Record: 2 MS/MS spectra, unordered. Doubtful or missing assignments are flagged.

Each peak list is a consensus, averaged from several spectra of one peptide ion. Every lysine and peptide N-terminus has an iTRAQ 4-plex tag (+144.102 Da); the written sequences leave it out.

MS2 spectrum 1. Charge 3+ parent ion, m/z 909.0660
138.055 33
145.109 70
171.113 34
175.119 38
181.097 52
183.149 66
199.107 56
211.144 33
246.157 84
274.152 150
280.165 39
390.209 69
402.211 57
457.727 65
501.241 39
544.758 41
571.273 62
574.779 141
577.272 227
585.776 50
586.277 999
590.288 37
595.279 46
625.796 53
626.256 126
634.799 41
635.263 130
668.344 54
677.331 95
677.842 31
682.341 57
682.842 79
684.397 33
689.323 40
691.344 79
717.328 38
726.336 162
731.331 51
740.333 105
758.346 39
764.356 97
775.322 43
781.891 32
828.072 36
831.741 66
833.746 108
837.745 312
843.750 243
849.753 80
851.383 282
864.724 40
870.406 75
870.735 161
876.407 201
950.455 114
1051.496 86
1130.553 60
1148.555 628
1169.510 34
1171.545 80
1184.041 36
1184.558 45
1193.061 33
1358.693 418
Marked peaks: 175.119 is y1 | 390.209 is y3 | 590.288 is y5 | 764.356 is y7 | 851.383 is y8 | 950.455 is y9 | 1051.496 is y10 | 1148.555 is y11 | 574.779 is y11^2 | 1358.693 is y13 | 775.322 is y21^3 | 274.152 is b1 | 402.211 is b2 | 689.323 is b5 | 501.241 is y4-H2O | 1130.553 is y11-H2O | 758.346 is b6-H3PO4 | 457.727 is b7-H3PO4^2 | 544.758 is b9-H3PO4^2 | 635.263 is b10-H3PO4^2 | 740.333 is b12-H3PO4^2 | 246.157 is a1 | 876.407 is precursor-H3PO4^3 | 171.113 is internal-PT-CO | 181.097 is internal-PT-H2O | 183.149 is internal-PL-CO | 199.107 is internal-PT | 211.144 is internal-PL | 145.109 is tag ion
Proposed peptide: EQGTES[Phospho]RSST[Phospho]PLPTVSSSAENTR, 0.65; EQGTESRS[Phospho]ST[Phospho]PLPTVSSSAENTR, 0.10; EQGT[Phospho]ESRSST[Phospho]PLPTVSSSAENTR, 0.05; EQGTESRSS[Phospho]T[Phospho]PLPTVSSSAENTR, 0.05

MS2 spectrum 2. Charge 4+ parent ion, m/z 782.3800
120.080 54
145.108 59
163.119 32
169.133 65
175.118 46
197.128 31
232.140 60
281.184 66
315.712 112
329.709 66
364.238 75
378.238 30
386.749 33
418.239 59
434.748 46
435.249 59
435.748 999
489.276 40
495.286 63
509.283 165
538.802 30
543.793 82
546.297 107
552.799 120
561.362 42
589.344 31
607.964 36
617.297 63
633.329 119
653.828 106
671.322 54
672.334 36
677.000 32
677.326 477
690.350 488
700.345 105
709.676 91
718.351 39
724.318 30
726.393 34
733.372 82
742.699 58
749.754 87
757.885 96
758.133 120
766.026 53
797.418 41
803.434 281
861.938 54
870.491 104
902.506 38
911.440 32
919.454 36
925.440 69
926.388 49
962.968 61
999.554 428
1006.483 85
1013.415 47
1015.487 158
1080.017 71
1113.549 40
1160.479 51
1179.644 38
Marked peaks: 175.118 is y1 | 418.239 is y4 | 489.276 is y5 | 546.297 is y6 | 633.329 is y7 | 690.350 is y8 | 803.434 is y9 | 902.506 is y10 | 999.554 is y11 | 232.140 is b1 | 561.362 is b3 | 281.184 is b3^2 | 329.709 is b4^2 | 378.238 is b5^2 | 870.491 is b6 | 435.748 is b6^2 | 509.283 is b7^2 | 552.799 is b8^2 | 653.828 is b10^2 | 718.351 is b11^2 | 925.440 is b14^2 | 617.297 is b14^3 | 672.334 is y8-H2O | 1179.644 is y13-H3PO4 | 797.418 is y16-H3PO4^2 | 861.938 is y17-H3PO4^2 | 919.454 is y18-H3PO4^2 | 962.968 is y19-H3PO4^2 | 1006.483 is y20-H3PO4^2 | 1080.017 is y21-H3PO4^2 | 543.793 is b8-H2O^2 | 1015.487 is b16-H3PO4^2 | 1113.549 is b18-H3PO4^2 | 757.885 is precursor-H3PO4^4 | 169.133 is internal-PV-CO | 197.128 is internal-PV | 120.080 is imm(F) | 145.108 is tag ion | 758.133 is precursor-H3PO4^4 M+1
Proposed peptide: SKGPPDFSSDEEREPT[Phospho]PVLGSGASVGR, 0.99

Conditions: Taxonomy: Mus musculus. MS/MS fragmentation: HCD.